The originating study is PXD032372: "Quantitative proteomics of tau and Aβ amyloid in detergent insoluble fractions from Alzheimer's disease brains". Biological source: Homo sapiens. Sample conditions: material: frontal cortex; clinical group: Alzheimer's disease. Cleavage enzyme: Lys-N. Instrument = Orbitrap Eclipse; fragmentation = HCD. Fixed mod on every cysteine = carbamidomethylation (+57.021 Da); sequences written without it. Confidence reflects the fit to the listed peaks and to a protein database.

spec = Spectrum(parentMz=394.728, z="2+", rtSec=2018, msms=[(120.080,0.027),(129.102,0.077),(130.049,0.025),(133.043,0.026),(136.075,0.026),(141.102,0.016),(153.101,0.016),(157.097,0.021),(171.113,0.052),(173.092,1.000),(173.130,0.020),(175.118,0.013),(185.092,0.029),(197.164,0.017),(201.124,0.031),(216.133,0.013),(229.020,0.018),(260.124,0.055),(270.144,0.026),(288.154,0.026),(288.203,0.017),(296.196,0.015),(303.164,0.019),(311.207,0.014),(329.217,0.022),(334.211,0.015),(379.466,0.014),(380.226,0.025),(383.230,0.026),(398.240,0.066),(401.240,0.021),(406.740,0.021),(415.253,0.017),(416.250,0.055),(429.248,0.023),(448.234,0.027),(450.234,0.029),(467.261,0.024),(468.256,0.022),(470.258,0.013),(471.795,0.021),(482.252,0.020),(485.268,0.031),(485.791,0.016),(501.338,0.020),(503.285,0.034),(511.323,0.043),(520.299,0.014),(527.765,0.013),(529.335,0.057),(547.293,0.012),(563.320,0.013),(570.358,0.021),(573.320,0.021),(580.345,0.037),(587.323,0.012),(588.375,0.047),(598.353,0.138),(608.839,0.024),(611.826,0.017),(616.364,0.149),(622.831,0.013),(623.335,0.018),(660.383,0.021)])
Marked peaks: {"y2 +PG": 173.092, "y3 +S": 260.124, "y6 +LSL": 573.320, "b2 +KS": 216.133, "b3 +L": 329.217, "b4 +S": 416.250, "b5 +L": 529.335, "b6 +S": 616.364, "b3-18": 311.207, "b4-18": 398.240, "b5-18": 511.323, "b6-18": 598.353, "a5": 501.338, "int SP-28": 157.097, "int SL-28": 173.130, "int SP": 185.092, "int SL": 201.124, "int SLS-18": 270.144, "int SLS": 288.154, "int SLSL": 401.240}
Best hit: KSLSLSPG [99%]
Mods: none
Formula: C34H61N9O12
Theoretical neutral mass: 787.4440 Da
Bond coverage: 5 of 7
Source protein: Immunoglobulin gamma-1 heavy chain (P0DOX5)
Position in protein: 441-448
Taxon: Homo sapiens
Order taken from the database: K1-S2, P7-G8